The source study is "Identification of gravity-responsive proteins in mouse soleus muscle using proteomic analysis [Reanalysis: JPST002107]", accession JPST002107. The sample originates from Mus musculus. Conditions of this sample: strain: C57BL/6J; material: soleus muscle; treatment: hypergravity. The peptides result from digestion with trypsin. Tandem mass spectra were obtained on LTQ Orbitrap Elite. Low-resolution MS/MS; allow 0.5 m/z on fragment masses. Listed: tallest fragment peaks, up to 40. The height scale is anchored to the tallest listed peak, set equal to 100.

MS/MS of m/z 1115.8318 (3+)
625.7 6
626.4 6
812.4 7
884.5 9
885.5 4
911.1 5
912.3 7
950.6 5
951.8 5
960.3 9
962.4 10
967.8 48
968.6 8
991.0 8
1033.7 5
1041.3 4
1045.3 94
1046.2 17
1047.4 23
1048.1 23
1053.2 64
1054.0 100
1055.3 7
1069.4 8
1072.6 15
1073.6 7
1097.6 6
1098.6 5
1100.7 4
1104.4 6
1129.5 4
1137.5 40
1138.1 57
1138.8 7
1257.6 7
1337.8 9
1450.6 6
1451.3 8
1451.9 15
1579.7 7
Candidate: GM[Oxidation]PGSP[Oxidation]GGP[Oxidation]GNDGKPGP[Oxidation]P[Oxidation]GSQGESGRP[Oxidation]GPP[Oxidation]GPSGPR - long shot; else GMP[Oxidation]GSP[Oxidation]GGP[Oxidation]GNDGKPGP[Oxidation]P[Oxidation]GSQGESGRP[Oxidation]GP[Oxidation]PGPSGPR - long shot
These differ only in where the modification sits.
Neutral mass: 3344.474 Da
Fragment ions (top candidate):
625.7 6 ?
626.4 6 ?
812.4 7 ?
884.5 9 ?
885.5 4 ?
911.1 5 ?
912.3 7 ?
950.6 5 y10
951.8 5 ?
960.3 9 ?
962.4 10 ?
967.8 48 y31 3+ or y20 2+
968.6 8 ?
991.0 8 ?
1033.7 5 ?
1041.3 4 ?
1045.3 94 y22 2+
1046.2 17 ?
1047.4 23 ?
1048.1 23 y34 3+
1053.2 64 ?
1054.0 100 ?
1055.3 7 b12-NH3
1069.4 8 ?
1072.6 15 b12
1073.6 7 b12 13C
1097.6 6 ?
1098.6 5 ?
1100.7 4 ?
1104.4 6 ?
1129.5 4 b13
1137.5 40 y24 2+
1138.1 57 ?
1138.8 7 ?
1257.6 7 b14
1337.8 9 ?
1450.6 6 y31 2+
1451.3 8 ?
1451.9 15 ?
1579.7 7 ?